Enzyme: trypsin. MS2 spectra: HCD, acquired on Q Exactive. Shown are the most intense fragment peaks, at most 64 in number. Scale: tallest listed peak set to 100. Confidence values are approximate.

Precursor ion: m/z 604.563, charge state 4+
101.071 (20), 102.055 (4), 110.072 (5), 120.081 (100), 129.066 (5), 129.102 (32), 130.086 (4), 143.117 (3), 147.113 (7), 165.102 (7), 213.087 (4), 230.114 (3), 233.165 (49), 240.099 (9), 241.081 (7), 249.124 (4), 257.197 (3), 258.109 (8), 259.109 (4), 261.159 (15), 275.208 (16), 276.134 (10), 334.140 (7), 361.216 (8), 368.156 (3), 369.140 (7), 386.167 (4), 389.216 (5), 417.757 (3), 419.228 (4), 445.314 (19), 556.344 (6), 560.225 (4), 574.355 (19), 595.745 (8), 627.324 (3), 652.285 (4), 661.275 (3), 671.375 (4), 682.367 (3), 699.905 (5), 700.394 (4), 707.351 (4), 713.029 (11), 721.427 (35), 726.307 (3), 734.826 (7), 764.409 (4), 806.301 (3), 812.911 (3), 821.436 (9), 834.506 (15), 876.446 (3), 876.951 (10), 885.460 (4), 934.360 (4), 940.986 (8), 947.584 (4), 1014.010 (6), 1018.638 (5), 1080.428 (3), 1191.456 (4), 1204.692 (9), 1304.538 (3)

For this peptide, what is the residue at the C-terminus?
Lysine, symbol K.

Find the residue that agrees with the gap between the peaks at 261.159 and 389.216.
The spacing of 128.057 matches glutamine (Q), whose residue mass is 128.059.

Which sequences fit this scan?
LFQEQQNEGHGEALLFEGIKK, probability 99%

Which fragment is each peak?
147.113 y1; 275.208 y2; 445.314 y4; 574.355 y5; 721.427 y6; 361.216 y6++; 834.506 y7; 417.757 y7++; 947.584 y8; 1018.638 y9; 1204.692 y11; 671.375 y12++; 764.409 y14++; 821.436 y15++; 885.460 y16++; 1014.010 y18++; 261.159 b2; 389.216 b3; 734.826 b13++; 129.102 y1-H2O; 130.086 y1-NH3; 257.197 y2-H2O; 556.344 y5-H2O; 812.911 y15-NH3++; 876.446 y16-H2O++; 876.951 y16-NH3++; 940.986 y17-NH3++; 726.307 b13-NH3++; 233.165 a2; 230.114 internal QE-CO; 240.099 internal QE-H2O; 258.109 internal QE; 276.134 internal FQ; 334.140 internal FEG; 368.156 internal QEQ-H2O; 386.167 internal QEQ; 101.071 Imm-Q; 102.055 Imm-E; 110.072 Imm-H; 120.081 Imm-F

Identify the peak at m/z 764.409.
What appears at m/z 764.409 is y14++, namely the last 14 residues (EGHGEALLFEGIKK), charge 2+.

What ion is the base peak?
The peak at m/z 120.081 is the ion Imm-F, which here means the immonium ion of phenylalanine.

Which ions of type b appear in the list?
b2, b3 and b13.

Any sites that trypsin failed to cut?
Yes, 1: after K20.